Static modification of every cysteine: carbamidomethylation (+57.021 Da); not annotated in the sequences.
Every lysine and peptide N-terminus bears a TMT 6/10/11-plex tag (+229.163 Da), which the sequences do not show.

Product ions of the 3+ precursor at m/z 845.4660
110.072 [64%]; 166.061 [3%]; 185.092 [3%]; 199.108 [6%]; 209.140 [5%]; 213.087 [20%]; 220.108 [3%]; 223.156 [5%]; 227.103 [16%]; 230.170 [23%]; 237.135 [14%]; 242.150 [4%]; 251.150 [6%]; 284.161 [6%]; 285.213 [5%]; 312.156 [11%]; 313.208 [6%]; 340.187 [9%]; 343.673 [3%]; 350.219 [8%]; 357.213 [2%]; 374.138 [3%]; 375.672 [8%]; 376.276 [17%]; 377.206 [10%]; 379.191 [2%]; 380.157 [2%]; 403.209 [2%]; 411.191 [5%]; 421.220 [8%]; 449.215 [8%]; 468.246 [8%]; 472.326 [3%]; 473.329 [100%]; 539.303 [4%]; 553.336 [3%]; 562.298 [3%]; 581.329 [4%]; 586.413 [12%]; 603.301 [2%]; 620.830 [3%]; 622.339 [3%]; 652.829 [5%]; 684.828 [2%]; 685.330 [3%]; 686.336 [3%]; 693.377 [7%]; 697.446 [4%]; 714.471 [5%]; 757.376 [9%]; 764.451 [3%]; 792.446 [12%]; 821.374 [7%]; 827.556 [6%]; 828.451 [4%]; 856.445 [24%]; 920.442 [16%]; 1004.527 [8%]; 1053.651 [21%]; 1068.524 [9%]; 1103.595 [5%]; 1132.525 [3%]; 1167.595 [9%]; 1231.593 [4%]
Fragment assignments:
- 376.276: y1 +K
- 473.329: y2 +P
- 586.413: y3 +L
- 714.471: y4 +Q
- 827.556: y5 +L
- 1053.651: y7 +PE
- 377.206: b1 +M(+15.99)
- 603.301: b3 +PE
- 821.374: b5 +M(+15.99)A
- 920.442: b6 +V
- 1132.525: b8 +PD
- 1231.593: b9 +V
- 684.828: b10++ +H
- 697.446: y4-NH3
- 539.303: b3-CH4SO
- 686.336: b4-CH4SO
- 757.376: b5-CH4SO
- 856.445: b6-CH4SO
- 1068.524: b8-CH4SO
- 1167.595: b9-CH4SO
- 185.092: internal-PD-CO
- 199.108: internal-PE-CO
- 209.140: internal-VH-CO
- 213.087: internal-PD
- 223.156: internal-HL-CO
- 227.103: internal-PE
- 237.135: internal-VH
- 242.150: internal-LQ
- 251.150: internal-HL
- 312.156: internal-VPD
- 340.187: internal-LPE
- 350.219: internal-VHL
- 374.138: internal-PEM(+15.99)
- 449.215: internal-PDVH
- 468.246: internal-PELQ
- 562.298: internal-PDVHL
- 581.329: internal-PELQL
- 110.072: immonium H
- 230.170: tag ion
- 685.330: b10++ iso1
Candidate: M(+15.99)PEM(+15.99)AVPDVHLPELQLPK
Match confidence: 99%
Modified residues: oxidation on M1 and oxidation on M4
Chemical formula: C108[13C]8H190N24[15N]2O32S2
Calculated monoisotopic mass: 2533.3690 Da
Explained intensity: 81%
Backbone bonds with an ion: 13 of 17
Source protein: Periaxin (Prx, O55103)
Position in protein: 596-613
Protein's organism: Mus musculus

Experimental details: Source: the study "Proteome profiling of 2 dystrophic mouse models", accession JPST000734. Species: Mus musculus. Sample conditions: strain: C57BL/6 background; material: tibialis anterior muscle; health: mixed: healthy and Duchenne muscular dystrophy models; time: 80 weeks of age; multiplexed genotypes: wild type, mdx, mdx52 (3 mice each); fraction: IEF fraction 53. The peptides result from digestion with trypsin. Instrument used: Q Exactive. Fragmentation used: HCD.